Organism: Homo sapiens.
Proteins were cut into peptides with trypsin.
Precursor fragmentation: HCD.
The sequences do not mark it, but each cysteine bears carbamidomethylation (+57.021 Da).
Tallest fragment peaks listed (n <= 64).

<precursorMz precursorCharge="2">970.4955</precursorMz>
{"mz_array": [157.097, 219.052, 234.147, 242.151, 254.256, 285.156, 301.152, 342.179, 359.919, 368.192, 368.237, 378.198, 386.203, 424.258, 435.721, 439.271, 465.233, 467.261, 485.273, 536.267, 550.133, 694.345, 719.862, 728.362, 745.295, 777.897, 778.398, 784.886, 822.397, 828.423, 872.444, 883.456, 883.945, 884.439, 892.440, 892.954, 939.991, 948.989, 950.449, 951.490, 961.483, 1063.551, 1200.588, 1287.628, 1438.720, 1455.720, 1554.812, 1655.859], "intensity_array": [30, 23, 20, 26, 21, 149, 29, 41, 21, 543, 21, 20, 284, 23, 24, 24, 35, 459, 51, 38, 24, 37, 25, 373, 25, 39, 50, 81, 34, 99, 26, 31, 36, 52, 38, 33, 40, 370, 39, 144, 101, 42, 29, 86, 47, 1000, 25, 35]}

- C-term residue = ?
  Lysine [K].

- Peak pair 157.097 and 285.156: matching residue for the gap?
  The spacing of 128.059 matches glutamine (Q), whose residue mass is 128.059.

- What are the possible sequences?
  [Carbamyl]-IQTVPASHLQQGTASGSSK - 99%

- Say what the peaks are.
  234.147 -> y(2) | 378.198 -> y(4) | 465.233 -> y(5) | 536.267 -> y(6) | 694.345 -> y(8) | 822.397 -> y(9) | 950.449 -> y(10) | 1063.551 -> y(11) | 1200.588 -> y(12) | 1287.628 -> y(13) | 1455.720 -> y(15) | 728.362 -> y(15)^2 | 777.897 -> y(16)^2 | 828.423 -> y(17)^2 | 892.440 -> y(18)^2 | 157.097 -> b(1) | 285.156 -> b(2) | 386.203 -> b(3) | 485.273 -> b(4) | 883.456 -> y(18)-H2O^2 | 883.945 -> y(18)-NH3^2 | 368.192 -> b(3)-H2O | 467.261 -> b(4)-H2O | 961.483 -> precursor-H2O^2 | 242.151 -> internal-LQ | 778.398 -> y(16)^2 M+1 | 884.439 -> y(18)-NH3^2 M+1

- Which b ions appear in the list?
  b1, b2, b3 and b4.

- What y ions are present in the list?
  y2, y4, y5, y6, y8, y9, y10, y11, y12, y13, y15, y16, y17 and y18.